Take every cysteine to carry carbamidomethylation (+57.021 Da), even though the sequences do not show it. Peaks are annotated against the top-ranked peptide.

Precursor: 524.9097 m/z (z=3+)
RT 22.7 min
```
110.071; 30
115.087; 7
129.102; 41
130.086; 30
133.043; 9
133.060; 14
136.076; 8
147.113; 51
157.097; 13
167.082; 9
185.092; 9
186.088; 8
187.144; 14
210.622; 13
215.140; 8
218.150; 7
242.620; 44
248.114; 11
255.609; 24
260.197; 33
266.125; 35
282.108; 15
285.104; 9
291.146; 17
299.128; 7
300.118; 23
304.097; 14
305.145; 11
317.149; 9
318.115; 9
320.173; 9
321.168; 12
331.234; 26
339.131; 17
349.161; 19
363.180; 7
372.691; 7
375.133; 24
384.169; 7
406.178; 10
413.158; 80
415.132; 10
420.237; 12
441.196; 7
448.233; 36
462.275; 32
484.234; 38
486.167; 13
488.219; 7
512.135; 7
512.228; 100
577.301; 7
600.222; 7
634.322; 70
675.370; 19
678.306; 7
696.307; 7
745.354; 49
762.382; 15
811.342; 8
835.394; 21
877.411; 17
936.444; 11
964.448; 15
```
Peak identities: 147.113 y1 +K, 260.197 y2 +L, 331.234 y3 +A, 462.275 y4 +M, 577.301 y5 +D, 634.322 y6 +G, 762.382 y7 +Q, 877.411 y8 +D, 964.448 y9 +S, 266.125 b3 +AGH, 413.158 b4 +M(+15.99), 512.228 b5 +V, 305.145 b6++ +P, 696.307 b7 +S, 811.342 b8 +D, 406.178 b8++, 129.102 y1-H2O, 130.086 y1-NH3, 745.354 y7-NH3, 372.691 y7-H2O++, 248.114 b3-H2O, 349.161 b4-CH4SO, 448.233 b5-CH4SO, 678.306 b7-H2O, 484.234 a5, 157.097 int. PS-CO, 167.082 int. PS-H2O, 185.092 int. PS, 186.088 int. QG, 282.108 int. PSD-H2O, 285.104 int. HM(+15.99), 300.118 int. PSD, 304.097 int. GDM, 318.115 int. DMA, 375.133 int. GDMA, 384.169 int. HM(+15.99)V, 600.222 int. PSDQGD, 110.071 imm H
Candidate sequences: {"AGHM(+15.99)VPSDQGDMALK": 0.99}
Modified residues: oxidation on M4
Theoretical neutral mass: 1571.7072 Da
Cleavages seen: 12 of 14
Species: Homo sapiens

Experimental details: The sample was sourced from Homo sapiens. Sample details: material: urine; method: Orbitrap Exploris 480, FAIMS 3 compensation voltages, 180 min gradient. The digestion used trypsin. Fragmentation by HCD.